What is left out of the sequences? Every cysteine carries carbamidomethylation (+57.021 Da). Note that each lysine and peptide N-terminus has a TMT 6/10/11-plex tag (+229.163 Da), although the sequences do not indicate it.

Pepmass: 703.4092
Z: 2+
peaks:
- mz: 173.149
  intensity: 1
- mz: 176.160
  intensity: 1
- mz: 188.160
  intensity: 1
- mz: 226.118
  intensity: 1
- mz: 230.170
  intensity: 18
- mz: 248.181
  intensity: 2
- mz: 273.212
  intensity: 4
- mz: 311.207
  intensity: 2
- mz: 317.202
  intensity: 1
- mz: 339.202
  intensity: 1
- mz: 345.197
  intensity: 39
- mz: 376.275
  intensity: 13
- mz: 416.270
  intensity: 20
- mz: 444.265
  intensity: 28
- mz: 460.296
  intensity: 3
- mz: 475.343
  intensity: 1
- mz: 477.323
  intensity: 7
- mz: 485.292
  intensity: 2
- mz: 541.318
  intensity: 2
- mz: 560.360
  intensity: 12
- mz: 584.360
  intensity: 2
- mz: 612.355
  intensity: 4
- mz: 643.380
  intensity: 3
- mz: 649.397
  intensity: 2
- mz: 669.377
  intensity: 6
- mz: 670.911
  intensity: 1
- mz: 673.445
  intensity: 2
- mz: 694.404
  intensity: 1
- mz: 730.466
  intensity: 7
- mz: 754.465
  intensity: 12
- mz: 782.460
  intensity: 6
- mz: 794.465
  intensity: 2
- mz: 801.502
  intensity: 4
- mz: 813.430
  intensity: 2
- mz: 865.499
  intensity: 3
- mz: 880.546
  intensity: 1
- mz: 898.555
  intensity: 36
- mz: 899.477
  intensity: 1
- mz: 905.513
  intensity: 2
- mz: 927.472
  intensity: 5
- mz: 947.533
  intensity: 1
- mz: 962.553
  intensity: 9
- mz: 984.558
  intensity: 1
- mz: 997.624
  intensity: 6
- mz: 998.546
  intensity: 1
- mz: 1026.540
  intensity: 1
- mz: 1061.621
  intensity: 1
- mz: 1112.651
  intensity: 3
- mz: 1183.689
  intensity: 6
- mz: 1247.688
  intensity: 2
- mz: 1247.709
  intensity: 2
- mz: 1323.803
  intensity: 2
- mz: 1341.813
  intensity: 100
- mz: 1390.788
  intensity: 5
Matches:
1. DVPAGIM[+15.9949]TK	99%
Mods: oxidation on M7
Formula: C56[13C]8H110N12[15N]2O18S
Mass error: -1.0 ppm
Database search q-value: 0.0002
Protein match: Acetyl-coenzyme A carboxylase carboxyl transferase subunit beta (accD, Q99TG2)
Protein's organism: Staphylococcus aureus
Neutral mass: 1404.804 Da
Residues the ladder does not order: none
Assignments: 226.118 (internal PAG); 230.170 (whole tag); 317.202 (a1); 339.202 (internal PAGI); 345.197 (b1); 376.275 (y1); 416.270 (a2); 444.265 (b2); 460.296 (y2-NH3); 477.323 (y2); 541.318 (b3); 560.360 (y3-CH4SO); 584.360 (a4); 612.355 (b4); 669.377 (b5); 673.445 (y4-CH4SO); 694.404 (precursor-H2O²⁺); 730.466 (y5-CH4SO); 754.465 (a6); 782.460 (b6); 794.465 (y5); 801.502 (y6-CH4SO); 865.499 (y6); 898.555 (y7-CH4SO); 962.553 (y7); 997.624 (y8-CH4SO); 1061.621 (y8)

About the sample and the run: The material is from Staphylococcus aureus. Experimental condition: tmt mix: ticagrelor doses and temperatures (2D thermal proteome profiling). Cleavage enzyme: trypsin. The measurements were made on Q Exactive.